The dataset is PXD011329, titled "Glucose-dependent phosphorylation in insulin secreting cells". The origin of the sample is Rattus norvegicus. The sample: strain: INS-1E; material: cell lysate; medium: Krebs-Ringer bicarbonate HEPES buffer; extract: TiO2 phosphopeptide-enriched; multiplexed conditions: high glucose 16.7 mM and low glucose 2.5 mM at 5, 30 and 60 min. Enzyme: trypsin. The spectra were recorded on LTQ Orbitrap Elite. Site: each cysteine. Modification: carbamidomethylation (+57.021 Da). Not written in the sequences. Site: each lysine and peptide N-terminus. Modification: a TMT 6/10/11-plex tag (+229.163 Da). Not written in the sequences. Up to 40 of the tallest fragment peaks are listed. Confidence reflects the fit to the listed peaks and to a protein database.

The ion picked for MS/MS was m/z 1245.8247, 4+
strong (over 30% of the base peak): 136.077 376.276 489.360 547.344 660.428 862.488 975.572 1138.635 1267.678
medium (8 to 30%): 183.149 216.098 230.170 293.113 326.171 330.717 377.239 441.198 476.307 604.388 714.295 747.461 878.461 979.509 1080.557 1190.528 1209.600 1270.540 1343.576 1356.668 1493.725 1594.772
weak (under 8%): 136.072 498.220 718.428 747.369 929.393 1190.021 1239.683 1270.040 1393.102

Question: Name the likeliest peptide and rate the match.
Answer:
1. FVAISDLYEPIDDGSESQVFCSCSYDATTHFETTCNDIK, firm

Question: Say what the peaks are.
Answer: 376.276 y1 +K, 489.360 y2 +I, 604.388 y3 +D, 718.428 y4 +N, 878.461 y5 +C, 979.509 y6 +T, 1080.557 y7 +T, 1209.600 y8 +E, 1356.668 y9 +F, 1493.725 y10 +H, 747.369 y10^2, 1594.772 y11 +T, 1190.021 y18^2, 1270.040 y19^2 +C, 1343.576 y20^2 +F, 1393.102 y21^2 +V, 377.239 b1 +F, 476.307 b2 +V, 547.344 b3 +A, 660.428 b4 +I, 747.461 b5 +S, 862.488 b6 +D, 975.572 b7 +L, 1138.635 b8 +Y, 1267.678 b9 +E, 1239.683 a9, 216.098 internal SQ, 293.113 internal YE, 326.171 internal PID, 441.198 internal PIDD, 498.220 internal PIDDG, 136.077 imm(Y), 230.170 tag ion, 1190.528 y18^2+i, 1270.540 y19^2+i

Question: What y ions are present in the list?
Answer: y1, y2, y3, y4, y5, y6, y7, y8, y9, y10, y11, y18, y19, y20 and y21.